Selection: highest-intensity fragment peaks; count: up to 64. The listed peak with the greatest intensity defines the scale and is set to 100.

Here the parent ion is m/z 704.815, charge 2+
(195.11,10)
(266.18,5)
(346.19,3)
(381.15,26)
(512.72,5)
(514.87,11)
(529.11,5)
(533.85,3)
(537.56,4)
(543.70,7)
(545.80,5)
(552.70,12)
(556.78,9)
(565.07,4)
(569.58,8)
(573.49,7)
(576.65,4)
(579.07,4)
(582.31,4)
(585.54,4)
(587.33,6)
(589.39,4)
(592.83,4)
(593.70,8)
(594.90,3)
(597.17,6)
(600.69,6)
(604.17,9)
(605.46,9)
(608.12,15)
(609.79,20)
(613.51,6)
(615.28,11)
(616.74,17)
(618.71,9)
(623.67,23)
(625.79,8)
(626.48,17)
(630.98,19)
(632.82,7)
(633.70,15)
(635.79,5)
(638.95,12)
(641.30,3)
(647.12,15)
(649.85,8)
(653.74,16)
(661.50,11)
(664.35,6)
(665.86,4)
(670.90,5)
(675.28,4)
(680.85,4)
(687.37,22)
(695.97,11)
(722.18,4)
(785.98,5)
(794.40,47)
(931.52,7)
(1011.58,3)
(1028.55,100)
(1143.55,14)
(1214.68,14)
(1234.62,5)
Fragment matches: 195.11 is b2, 266.18 is b3, 381.15 is b4, 514.87 is y8++, 587.33 is a6, 608.12 is y10++, 615.28 is b6, 695.97 is p-H2O++, 794.40 is y6, 931.52 is y7, 1011.58 is y8-NH3, 1028.55 is y8, 1143.55 is y9, 1214.68 is y10, 1234.62 is b11
Matches:
  GHADPHPETYER | 99%
Modified residues: none
Formula: C60H85N19O21
Calculated mass: 1407.6167 Da
Matched intensity: 42%
Backbone bonds with an ion: 6 of 11
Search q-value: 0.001
Neutral mass: 1407.615 Da
Order not fixed by the main ion series: G1-H2, P7-E11

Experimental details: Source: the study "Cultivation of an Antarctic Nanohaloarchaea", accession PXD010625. The protein sample was treated with trypsin for digestion. The peptides were measured on Orbitrap Fusion Lumos. Expect fragment mass errors of up to 0.5 m/z.